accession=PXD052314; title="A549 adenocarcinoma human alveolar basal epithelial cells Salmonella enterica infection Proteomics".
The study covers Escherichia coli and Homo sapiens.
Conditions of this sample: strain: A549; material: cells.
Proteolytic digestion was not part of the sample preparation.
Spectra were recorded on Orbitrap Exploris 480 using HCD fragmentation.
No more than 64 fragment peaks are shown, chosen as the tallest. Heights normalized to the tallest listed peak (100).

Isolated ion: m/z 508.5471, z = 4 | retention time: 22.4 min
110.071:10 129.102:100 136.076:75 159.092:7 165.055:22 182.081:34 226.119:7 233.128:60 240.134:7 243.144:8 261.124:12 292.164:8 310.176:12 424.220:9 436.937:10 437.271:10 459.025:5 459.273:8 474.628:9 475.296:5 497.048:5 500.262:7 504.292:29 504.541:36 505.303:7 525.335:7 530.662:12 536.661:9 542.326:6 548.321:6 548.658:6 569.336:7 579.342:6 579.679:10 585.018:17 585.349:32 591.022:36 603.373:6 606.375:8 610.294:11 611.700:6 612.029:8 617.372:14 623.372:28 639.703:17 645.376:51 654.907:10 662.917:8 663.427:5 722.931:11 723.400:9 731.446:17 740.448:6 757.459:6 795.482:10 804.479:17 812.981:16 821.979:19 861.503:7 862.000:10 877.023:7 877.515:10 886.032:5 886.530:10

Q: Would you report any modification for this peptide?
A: The answer is no.

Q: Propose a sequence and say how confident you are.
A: {"PYKEKHRKLKLWNKY": 0.99}

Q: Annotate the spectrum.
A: y1 182.081, y2 310.176, y3 424.220, y4 610.294, y11++ 757.459, y11+++ 505.303, y12++ 821.979, y12+++ 548.321, y13++ 886.032, y13+++ 591.022, y14+++ 645.376, b2 261.124, b10++ 654.907, b10+++ 436.937, b11+++ 474.628, b12++ 804.479, b12+++ 536.661, b13++ 861.503, b14+++ 617.372, y2-H2O 292.164, y12-H2O++ 812.981, y13-H2O++ 877.023, y13-NH3++ 877.515, b12-H2O++ 795.482, a2 233.128, prec-NH3++++ 504.292, NK internal 243.144, imm. H 110.071, imm. Y 136.076, imm. W 159.092, b10+++ 13C 437.271, prec-NH3++++ 13C 504.541, y12+++ 13C 548.658, b13++ 13C 862.000, y13++ 13C 886.530

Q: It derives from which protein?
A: Nucleoredoxin (NXN, Q6DKJ4, Homo sapiens), residues 113 to 127.